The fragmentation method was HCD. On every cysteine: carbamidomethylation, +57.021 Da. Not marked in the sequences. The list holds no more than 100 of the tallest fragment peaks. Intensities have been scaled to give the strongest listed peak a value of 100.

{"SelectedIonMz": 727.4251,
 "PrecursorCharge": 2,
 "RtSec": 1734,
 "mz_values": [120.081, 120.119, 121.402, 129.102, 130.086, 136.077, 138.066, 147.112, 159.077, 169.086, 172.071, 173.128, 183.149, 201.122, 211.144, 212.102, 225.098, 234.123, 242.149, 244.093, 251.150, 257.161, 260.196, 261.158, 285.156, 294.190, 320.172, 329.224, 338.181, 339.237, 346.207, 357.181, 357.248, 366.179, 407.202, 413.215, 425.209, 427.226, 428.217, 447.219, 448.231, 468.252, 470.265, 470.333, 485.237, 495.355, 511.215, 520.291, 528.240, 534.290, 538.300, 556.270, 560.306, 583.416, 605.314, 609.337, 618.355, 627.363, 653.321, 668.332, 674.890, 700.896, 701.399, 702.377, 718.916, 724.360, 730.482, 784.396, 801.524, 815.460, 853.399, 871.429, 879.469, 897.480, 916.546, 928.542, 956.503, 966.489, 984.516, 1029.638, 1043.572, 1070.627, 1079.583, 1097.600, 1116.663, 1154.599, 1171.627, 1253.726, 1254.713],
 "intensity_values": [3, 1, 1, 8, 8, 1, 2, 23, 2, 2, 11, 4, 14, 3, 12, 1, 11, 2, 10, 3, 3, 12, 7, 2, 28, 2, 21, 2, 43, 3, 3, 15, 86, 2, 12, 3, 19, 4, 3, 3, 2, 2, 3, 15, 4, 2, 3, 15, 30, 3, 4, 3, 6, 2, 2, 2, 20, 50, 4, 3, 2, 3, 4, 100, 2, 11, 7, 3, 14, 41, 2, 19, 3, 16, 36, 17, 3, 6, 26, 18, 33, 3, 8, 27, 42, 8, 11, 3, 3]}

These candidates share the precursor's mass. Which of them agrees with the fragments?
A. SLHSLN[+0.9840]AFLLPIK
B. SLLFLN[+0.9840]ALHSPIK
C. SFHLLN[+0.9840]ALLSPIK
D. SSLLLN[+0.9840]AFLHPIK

Which one? A, SLHSLN[+0.9840]AFLLPIK.

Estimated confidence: high, 99%
Peak assignments: immonium F = 120.081, y(1)-H2O = 129.102, y(1)-NH3 = 130.086, y(1) = 147.112, a(2) = 173.128, internal LP-CO = 183.149, b(2) = 201.122, internal LP = 211.144, internal HS = 225.098, internal LH = 251.150, y(2) = 260.196, internal FL = 261.158, b(3)-H2O = 320.172, b(3) = 338.181, y(3)-H2O = 339.237, y(3) = 357.248, b(4)-H2O = 407.202, b(4) = 425.209, internal LN[+0.9840]AF = 447.219, y(4) = 470.333, b(5)-H2O = 520.291, b(5) = 538.300, y(5) = 583.416, y(11)-H2O²⁺ = 618.355, y(11)²⁺ = 627.363, b(6) = 653.321, parent-NH3²⁺ = 718.916, b(7) = 724.360, y(6) = 730.482, y(7) = 801.524, b(8) = 871.429, y(8) = 916.546, b(9) = 984.516, y(9) = 1029.638, b(10)-H2O = 1079.583, b(10) = 1097.600, y(10) = 1116.663, y(11) = 1253.726